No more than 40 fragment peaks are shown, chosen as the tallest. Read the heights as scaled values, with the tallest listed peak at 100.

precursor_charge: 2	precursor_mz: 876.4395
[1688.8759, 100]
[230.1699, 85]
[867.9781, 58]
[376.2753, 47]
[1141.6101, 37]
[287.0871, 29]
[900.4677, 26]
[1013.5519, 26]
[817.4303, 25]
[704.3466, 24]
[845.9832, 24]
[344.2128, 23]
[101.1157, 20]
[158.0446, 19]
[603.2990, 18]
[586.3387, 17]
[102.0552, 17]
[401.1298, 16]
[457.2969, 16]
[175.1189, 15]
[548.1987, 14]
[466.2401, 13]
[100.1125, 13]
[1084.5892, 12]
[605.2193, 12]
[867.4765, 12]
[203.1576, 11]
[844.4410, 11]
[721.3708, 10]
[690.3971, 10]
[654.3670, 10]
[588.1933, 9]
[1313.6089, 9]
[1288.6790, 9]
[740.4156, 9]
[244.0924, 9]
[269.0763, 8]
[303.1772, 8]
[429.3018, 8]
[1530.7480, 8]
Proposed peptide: [TMT6plex]-NLEM[Oxidation]AMYYDK[TMT6plex] (70%) / [TMT6plex]-NLEMAM[Oxidation]YYDK[TMT6plex] (30%)
Same sequence; the site is what is uncertain.
Species: Staphylococcus aureus | Precursor neutral mass: 1750.864 Da
Interpreted peaks for the first candidate: 102.0552 -> imm E | 230.1699 -> cleaved tag | 344.2128 -> b1 | 376.2753 -> y1 | 429.3018 -> a2 | 457.2969 -> b2 | 586.3387 -> b3 | 654.3670 -> y3 | 740.4156 -> b5-CH4SO | 817.4303 -> y4 | 844.4410 -> parent-CH4SO^2+

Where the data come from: Sample origin: Staphylococcus aureus. Proteins were proteolysed with trypsin. Instrument used: Q Exactive.